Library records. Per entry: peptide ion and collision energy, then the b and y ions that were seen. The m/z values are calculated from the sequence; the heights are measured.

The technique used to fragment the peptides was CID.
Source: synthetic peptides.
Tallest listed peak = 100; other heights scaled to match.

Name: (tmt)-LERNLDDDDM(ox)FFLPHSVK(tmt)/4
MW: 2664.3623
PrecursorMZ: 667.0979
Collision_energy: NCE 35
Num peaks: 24
350.221 10 y4^2
376.276 19 y1
398.748 39 y5^2
455.290 6 y6^2
475.344 23 y2
485.780 32 b6^2
543.293 39 b7^2
562.376 58 y3
565.947 13 y12^3
600.807 26 b8^2
602.358 6 y8^2
658.320 42 b9^2
675.876 6 y9^2
699.435 16 y4
702.005 32 b15^3
731.016 13 b16^3
731.838 32 b10^2
733.389 13 y10^2
790.903 10 y11^2
796.488 45 y5
805.372 52 b11^2
848.416 10 y12^2
878.906 65 b12^2
935.448 100 b13^2

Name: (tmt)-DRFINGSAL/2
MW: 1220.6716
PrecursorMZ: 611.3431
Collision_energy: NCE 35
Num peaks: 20
203.139 5 y2
345.197 32 b1
347.193 1 y4
381.229 6 b4^2
438.250 30 b5^2
439.248 2 y8^2
461.235 3 y5
466.761 21 b6^2
501.298 50 b2
510.277 87 b7^2
545.796 100 b8^2
574.320 6 y6
648.367 4 b3
721.388 2 y7
761.451 12 b4
875.494 8 b5
877.489 37 y8
932.515 6 b6
1019.547 12 b7
1090.584 9 b8

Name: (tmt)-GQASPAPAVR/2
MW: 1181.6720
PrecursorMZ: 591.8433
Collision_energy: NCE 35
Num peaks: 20
175.119 15 y1
257.161 4 y5^2
274.187 3 y2
287.192 18 b1
345.224 1 y3
384.722 2 y8^2
415.250 36 b2
442.277 22 y4
448.751 1 y9^2
486.287 31 b3
513.314 7 y5
573.319 79 b4
610.367 54 y6
670.372 2 b5
697.399 35 y7
741.409 100 b6
768.436 40 y8
896.495 17 y9
909.499 42 b8
1008.568 59 b9

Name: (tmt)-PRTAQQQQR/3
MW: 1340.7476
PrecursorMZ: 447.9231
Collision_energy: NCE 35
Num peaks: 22
175.119 38 y1
242.166 23 b2^2
292.690 14 b3^2
303.178 13 y2
327.223 4 b1
328.208 14 b4^2
344.180 13 y5^2
392.237 25 b5^2
430.223 68 y7^2
431.236 83 y3
456.267 30 b6^2
483.324 6 b2
508.273 3 y8^2
520.296 86 b7^2
559.295 58 y4
584.372 100 b3
655.409 8 b4
687.353 18 y5
758.390 14 y6
783.467 3 b5
859.438 8 y7
1039.585 4 b7

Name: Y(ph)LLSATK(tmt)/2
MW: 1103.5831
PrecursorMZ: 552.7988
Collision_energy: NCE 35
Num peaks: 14
318.200 1 y4^2
357.121 40 b2
374.742 13 y5^2
376.276 60 y1
431.284 7 y6^2
470.205 48 b3
477.323 100 y2
548.361 14 y3
557.237 3 b4
628.274 36 b5
635.393 93 y4
729.322 17 b6
748.477 25 y5
861.561 1 y6

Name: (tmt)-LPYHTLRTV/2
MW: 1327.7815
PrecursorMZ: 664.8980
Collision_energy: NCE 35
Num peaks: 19
343.254 37 b1
363.716 1 y6^2
370.718 3 b4^2
375.235 1 y3
421.242 5 b5^2
440.307 1 b2
477.784 2 b6^2
488.319 3 y4
493.775 4 y8^2
555.835 13 b7^2
589.367 8 y5
603.370 6 b3
606.359 7 b8^2
726.426 6 y6
740.429 5 b4
841.477 3 b5
889.489 3 y7
954.561 2 b6
986.542 100 y8